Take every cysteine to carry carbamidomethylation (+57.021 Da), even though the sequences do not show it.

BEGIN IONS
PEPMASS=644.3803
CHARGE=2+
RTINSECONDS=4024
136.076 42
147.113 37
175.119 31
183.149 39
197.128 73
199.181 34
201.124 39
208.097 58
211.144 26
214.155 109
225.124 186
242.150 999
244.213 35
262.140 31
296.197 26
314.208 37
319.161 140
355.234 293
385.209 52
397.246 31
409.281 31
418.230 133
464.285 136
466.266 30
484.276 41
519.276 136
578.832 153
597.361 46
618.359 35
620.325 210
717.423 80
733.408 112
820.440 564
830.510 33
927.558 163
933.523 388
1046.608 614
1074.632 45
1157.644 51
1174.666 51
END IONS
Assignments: 147.11 is y1 | 262.14 is y2 | 319.16 is y3 | 418.23 is y4 | 519.28 is y5 | 620.33 is y6 | 733.41 is y7 | 820.44 is y8 | 933.52 is y9 | 1046.61 is y10 | 1174.67 is y11 | 242.15 is b2 | 355.23 is b3 | 1157.64 is y11-NH3 | 578.83 is y11-H2O²⁺ | 225.12 is b2-NH3 | 214.16 is a2 | 201.12 is int IS | 296.20 is int LIS-H2O | 314.21 is int LIS
Best hit: IQLISITTVGDK
Reliability: secure, 99%
PTMs: none | Elemental formula: C57H102N14O19 | Calculated monoisotopic mass: 1286.7446 Da | Bonds covered: 11 of 11 | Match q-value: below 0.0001 | From protein: 60S ribosomal protein L18a (EHI_035600, C4LXZ0) | Location: 117-128 | Taxon: Entamoeba histolytica | Precursor neutral mass: 1286.746 Da | Residues whose order the peaks leave open: none
Probably mixed in: LTFPLVSDIKR, 2+, precursor 644.89. Ions: 175.12 is y1 | 618.36 is y5 | 717.42 is y6 | 830.51 is y7 | 927.56 is y8 | 1074.63 is y9

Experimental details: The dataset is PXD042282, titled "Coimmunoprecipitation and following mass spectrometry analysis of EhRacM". The origin of the sample is Entamoeba histolytica HM-1:IMSS. DSP crosslinking, anti-HA agarose immunoprecipitation, HA-peptide elution; SP3 cleanup, reduction/alkylation, on-bead trypsin digestion; nanoLC C18 reverse-phase, Orbitrap Fusion Lumos DDA with HCD; Mascot/Scaffold search. Sample details: strain: HM-1:IMSS; material: trophozoites; genotype: HA-EhRacM overexpression; treatment: DSP crosslinking; medium: BIS medium; extract: anti-HA co-immunoprecipitation eluate. The protein sample was treated with trypsin for digestion. Instrument used: Orbitrap Fusion Lumos.